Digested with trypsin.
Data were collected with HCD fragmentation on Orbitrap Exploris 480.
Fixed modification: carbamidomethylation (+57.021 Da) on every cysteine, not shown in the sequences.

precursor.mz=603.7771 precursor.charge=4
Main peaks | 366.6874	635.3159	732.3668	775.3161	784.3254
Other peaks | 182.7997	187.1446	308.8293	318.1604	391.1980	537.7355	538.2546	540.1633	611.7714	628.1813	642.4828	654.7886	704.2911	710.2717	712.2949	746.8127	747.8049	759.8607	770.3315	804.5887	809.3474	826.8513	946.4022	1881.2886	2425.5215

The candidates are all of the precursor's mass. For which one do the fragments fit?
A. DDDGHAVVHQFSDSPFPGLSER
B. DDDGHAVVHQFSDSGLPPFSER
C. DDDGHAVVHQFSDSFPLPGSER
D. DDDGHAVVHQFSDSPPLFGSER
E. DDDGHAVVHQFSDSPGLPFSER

Final answer: B, DDDGHAVVHQFSDSGLPPFSER. A count of matched b and y ions gives 8 for A, 14 for B, 8 for C, 8 for D and 11 for E.

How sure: 0.99
Ion assignments: 318.16 y5²⁺ | 366.69 y6²⁺ | 391.20 y3 | 537.74 b10²⁺ | 538.25 y4 | 540.16 b5 | 635.32 y5 | 654.79 b12²⁺ | 710.27 b7 | 712.29 b13²⁺ | 732.37 y6 | 746.81 b14-H2O²⁺ | 775.32 b15-H2O²⁺ | 784.33 b15²⁺ | 809.35 b8 | 946.40 b9